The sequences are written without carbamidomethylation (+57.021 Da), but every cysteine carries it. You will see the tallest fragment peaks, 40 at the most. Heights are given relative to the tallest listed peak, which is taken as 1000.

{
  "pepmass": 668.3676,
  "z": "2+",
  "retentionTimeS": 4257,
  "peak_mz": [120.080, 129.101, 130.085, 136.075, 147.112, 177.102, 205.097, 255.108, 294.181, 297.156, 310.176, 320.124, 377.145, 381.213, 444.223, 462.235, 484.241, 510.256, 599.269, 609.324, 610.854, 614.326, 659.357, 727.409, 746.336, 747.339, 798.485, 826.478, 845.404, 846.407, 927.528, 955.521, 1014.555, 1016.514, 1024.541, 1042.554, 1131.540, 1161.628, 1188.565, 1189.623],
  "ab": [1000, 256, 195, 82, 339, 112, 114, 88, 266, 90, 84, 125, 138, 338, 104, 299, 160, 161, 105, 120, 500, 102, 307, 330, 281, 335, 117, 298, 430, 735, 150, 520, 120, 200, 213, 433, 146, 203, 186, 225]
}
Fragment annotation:
- 147.112: y1 +K
- 294.181: y2 +F
- 381.213: y3 +S
- 510.256: y4 +E
- 609.324: y5 +V
- 610.854: y10++
- 614.326: b5
- 727.409: b6 +I
- 826.478: b7 +V
- 955.521: b8 +E
- 1042.554: b9 +S
- 1189.623: b10 +F
- 129.101: y1-H2O
- 130.085: y1-NH3
- 255.108: b2-NH3
- 1024.541: b9-H2O
- 798.485: a7
- 927.528: a8
- 1014.555: a9
- 1161.628: a10
- 659.357: precursor-H2O++
- 120.080: immonium F
Sequences that fit:
1. DRLQTIVESFK 99%
Calculated mass: 1334.7194 Da | Mass error: +0.9 ppm | Matched intensity: 63% | Protein match: PsbP C-terminal domain-containing protein (KIW84_035609, A0A9D4Y203) | Species: Pisum sativum | Measured neutral mass: 1334.721 Da | Stretches of unproven order: R2-T5
Apparently also in the isolation window: FGDGIVFDSSYK, 2+, precursor 667.82. Ions: b2 205.097, y2 310.176, b3 320.124, b4 377.145, y4 484.241, y5 599.269, y6 746.336, y7 845.404

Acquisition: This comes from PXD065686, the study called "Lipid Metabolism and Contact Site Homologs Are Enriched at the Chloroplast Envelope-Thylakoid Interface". Sample: Lathyrus oleraceus. Recorded for this sample: material: chloroplast membrane fraction; extract: sucrose gradient membrane fraction, in-gel tryptic digest. The peptides result from digestion with trypsin. Instrument for these spectra: Orbitrap Eclipse.